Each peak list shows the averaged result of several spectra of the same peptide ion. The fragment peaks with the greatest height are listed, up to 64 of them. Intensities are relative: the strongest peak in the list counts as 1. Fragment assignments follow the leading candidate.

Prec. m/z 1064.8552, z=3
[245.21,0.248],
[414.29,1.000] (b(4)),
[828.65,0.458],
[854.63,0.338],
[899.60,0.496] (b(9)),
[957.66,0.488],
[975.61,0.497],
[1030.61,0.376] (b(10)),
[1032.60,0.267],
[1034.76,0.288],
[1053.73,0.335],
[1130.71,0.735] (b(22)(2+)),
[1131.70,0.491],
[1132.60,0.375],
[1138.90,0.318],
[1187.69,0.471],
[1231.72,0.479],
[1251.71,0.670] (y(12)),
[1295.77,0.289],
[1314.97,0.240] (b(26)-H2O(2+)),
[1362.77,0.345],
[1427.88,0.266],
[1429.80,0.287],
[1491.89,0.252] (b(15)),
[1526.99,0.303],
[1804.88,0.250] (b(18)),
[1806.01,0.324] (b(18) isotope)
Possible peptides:
#1 RAADGTLTIMTSGTDEALHC(+57.02)TGSVLSALSEK, probability 90%
Modifications: carbamidomethylation on C20
Molecular formula: C131H222N38O50S2
Matched intensity: 40%

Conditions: The biological material was derived from Zea mays. The method of fragmentation was HCD. Expect fragment mass errors of up to 0.5 m/z.